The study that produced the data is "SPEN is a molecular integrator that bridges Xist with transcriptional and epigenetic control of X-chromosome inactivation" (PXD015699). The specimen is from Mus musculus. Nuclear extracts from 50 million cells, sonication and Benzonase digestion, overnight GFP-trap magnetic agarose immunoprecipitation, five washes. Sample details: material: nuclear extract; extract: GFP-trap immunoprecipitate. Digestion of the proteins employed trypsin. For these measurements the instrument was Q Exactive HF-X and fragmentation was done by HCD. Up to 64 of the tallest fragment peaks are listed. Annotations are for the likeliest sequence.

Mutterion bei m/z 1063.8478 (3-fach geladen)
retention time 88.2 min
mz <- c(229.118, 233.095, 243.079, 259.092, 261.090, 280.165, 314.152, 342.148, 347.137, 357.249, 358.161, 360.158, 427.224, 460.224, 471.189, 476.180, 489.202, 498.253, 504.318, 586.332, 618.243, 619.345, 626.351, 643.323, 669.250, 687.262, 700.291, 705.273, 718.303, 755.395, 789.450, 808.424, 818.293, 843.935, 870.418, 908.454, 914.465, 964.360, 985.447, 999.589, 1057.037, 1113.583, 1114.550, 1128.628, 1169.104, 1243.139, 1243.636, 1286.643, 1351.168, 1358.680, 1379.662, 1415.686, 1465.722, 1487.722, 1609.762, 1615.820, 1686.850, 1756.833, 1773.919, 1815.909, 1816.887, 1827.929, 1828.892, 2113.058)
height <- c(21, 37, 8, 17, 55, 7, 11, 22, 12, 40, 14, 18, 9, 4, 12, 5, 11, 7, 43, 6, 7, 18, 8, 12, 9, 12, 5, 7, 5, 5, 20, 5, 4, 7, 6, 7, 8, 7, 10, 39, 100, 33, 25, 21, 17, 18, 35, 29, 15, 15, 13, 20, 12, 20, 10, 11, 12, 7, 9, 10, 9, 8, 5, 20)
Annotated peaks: 357.249 y3 +PLK; 504.318 y4 +F; 619.345 y5 +D; 789.450 y7 +GI; 999.589 y9 +PI; 1128.628 y10 +E; 1358.680 y12 +DD; 1487.722 y13 +E; 1615.820 y14 +K; 1686.850 y15 +A; 843.935 y15^2; 1815.909 y16 +E; 908.454 y16^2; 2113.058 y19 +PSI; 1057.037 y19^2; 1113.583 y20^2 +L; 1243.139 y22^2 +MQ; 1286.643 y23^2 +S; 1351.168 y24^2 +E; 1415.686 y25^2 +E; 261.090 b2 +EM; 360.158 b3 +V; 489.202 b4 +E; 618.243 b5 +E; 705.273 b6 +S; 1169.104 y21-17^2; 243.079 b2-18; 342.148 b3-18; 471.189 b4-18; 687.262 b6-18; 233.095 a2; 229.118 internal-VE; 259.092 internal-EE; 347.137 internal-SMQ; 358.161 internal-VEE; 460.224 internal-SMQL; 476.180 internal-ESMQ; 498.253 internal-PSIEA; 626.351 internal-PSIEAK; 1243.636 y22^2 M+1
Peptide: EMVEESMQLPSIEAKEDDEPIGIDFPLK, 0.99
Chemical formula: C139H221N31O50S2; Matched intensity: 80%; Bonds covered: 18 of 27; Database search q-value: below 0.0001